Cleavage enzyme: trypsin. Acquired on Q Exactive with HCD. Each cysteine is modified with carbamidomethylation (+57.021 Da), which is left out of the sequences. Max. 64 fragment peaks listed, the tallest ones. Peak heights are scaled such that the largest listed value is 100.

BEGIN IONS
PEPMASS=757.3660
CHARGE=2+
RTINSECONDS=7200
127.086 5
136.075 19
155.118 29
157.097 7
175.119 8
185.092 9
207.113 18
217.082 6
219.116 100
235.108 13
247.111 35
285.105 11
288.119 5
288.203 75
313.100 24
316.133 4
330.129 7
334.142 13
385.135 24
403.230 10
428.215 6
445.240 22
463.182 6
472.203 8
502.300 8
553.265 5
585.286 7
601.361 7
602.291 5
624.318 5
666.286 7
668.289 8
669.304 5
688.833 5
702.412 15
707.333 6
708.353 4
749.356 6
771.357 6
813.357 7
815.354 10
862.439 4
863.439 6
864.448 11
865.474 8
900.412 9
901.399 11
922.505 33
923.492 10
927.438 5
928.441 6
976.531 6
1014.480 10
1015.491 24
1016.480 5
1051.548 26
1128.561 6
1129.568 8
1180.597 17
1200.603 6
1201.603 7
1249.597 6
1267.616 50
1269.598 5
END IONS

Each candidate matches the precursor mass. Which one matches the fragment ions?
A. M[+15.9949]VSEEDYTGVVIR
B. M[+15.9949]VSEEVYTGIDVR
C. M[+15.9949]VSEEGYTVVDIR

Result: C, M[+15.9949]VSEEGYTVVDIR. b and y ions with a match: 9 for A, 9 for B and 14 for C.

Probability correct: 99%
Fragment ions:
- 136.075: immonium Y
- 175.119: y1
- 217.082: int SE
- 219.116: a2
- 247.111: b2
- 288.203: y2
- 316.133: b3-H2O
- 334.142: b3
- 403.230: y3
- 463.182: b4
- 502.300: y4
- 601.361: y5
- 702.412: y6
- 865.474: y7
- 922.505: y8
- 1051.548: y9
- 1180.597: y10
- 1249.597: y11-H2O
- 1267.616: y11